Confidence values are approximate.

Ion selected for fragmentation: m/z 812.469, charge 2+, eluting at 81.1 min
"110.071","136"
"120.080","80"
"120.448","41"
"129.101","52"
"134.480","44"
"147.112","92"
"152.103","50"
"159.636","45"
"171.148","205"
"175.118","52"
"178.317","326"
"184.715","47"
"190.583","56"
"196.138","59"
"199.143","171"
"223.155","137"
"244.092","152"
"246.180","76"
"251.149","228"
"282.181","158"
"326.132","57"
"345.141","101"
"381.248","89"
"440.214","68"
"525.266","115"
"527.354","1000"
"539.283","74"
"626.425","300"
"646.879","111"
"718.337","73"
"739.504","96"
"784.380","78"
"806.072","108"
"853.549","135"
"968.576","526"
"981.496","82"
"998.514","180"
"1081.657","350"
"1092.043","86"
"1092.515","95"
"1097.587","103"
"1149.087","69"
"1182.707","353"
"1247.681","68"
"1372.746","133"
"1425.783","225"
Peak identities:
mz,ion
147.112,y1+
246.180,y2+
527.354,y5+
626.425,y6+
739.504,y7+
853.549,y8+
968.576,y9+
1081.657,y10+
1182.707,y11+
1425.783,y13+
199.143,b2+
998.514,b9+
1097.587,b10+
129.101,y1-H2O+
646.879,y12-H2O++
525.266,b5-H2O+
981.496,b9-NH3+
171.148,a2+
244.092,internal DQ
282.181,internal PAL
345.141,internal DQT
381.248,internal IVPA
ID: VVDQTLDNIVPALVK
Estimated confidence: 0.99
Also possible: none
Modifications: none
Explained intensity: 68%
Neutral mass: 1622.923 Da
Order taken from the database: D3-Q4, P11-L13

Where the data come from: Species in the dataset: Yarrowia lipolytica and Rhodotorula toruloides. Sample details: strain: IFO0880; material: cells; method: label-free data-dependent acquisition, Orbitrap Fusion Lumos. Cleaved with trypsin. The fragmentation method was HCD.